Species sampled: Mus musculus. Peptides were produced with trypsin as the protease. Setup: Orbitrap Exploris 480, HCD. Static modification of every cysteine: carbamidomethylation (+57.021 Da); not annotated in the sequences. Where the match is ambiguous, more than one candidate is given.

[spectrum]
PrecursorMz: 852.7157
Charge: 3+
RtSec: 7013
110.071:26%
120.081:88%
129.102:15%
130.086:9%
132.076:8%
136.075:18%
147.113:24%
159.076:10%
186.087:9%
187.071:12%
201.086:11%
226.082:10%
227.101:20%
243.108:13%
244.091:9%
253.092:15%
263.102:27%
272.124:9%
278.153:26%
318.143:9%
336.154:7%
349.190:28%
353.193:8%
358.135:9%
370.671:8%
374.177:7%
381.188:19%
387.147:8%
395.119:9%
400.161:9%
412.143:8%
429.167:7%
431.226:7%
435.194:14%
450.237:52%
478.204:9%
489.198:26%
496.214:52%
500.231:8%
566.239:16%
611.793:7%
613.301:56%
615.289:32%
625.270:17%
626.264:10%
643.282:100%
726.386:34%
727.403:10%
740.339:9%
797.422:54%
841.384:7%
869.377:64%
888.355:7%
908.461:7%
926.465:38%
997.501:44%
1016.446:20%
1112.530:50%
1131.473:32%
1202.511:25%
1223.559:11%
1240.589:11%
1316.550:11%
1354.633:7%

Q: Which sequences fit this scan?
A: GSVHDFPEFDANQDAEALYTAMK [almost certain, 99%]

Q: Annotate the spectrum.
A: 110.071 is imm H | 120.081 is imm F | 129.102 is y1-H2O | 130.086 is y1-NH3 | 136.075 is imm Y | 147.113 is y1 | 159.076 is internal DA-CO | 186.087 is internal AN | 187.071 is internal DA | 201.086 is internal AE | 227.101 is internal PE | 243.108 is internal NQ | 244.091 is internal QD | 253.092 is internal HD | 263.102 is internal DF | 272.124 is internal AEA | 278.153 is y2 | 318.143 is internal YTA-H2O | 336.154 is internal YTA | 349.190 is y3 | 353.193 is a4 | 358.135 is internal NQD | 370.671 is b7++ | 381.188 is b4 | 400.161 is internal HDF | 435.194 is b8++ | 450.237 is y4 | 478.204 is b5-H2O | 489.198 is internal DFPE | 496.214 is b5 | 566.239 is b10++ | 611.793 is y11-H2O++ | 613.301 is y5 | 615.289 is a6 | 625.270 is b6-H2O | 643.282 is b6 | 726.386 is y6 | 740.339 is b7 | 797.422 is y7 | 841.384 is a8 | 869.377 is b8 | 908.461 is y8-H2O | 926.465 is y8 | 997.501 is y9 | 1016.446 is b9 | 1112.530 is y10 | 1131.473 is b10 | 1202.511 is b11 | 1223.559 is y11-NH3 | 1240.589 is y11 | 1316.550 is b12 | 1354.633 is y12

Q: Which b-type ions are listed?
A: b4, b5, b6, b7, b8, b9, b10, b11 and b12.

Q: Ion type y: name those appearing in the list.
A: y1, y2, y3, y4, y5, y6, y7, y8, y9, y10, y11 and y12.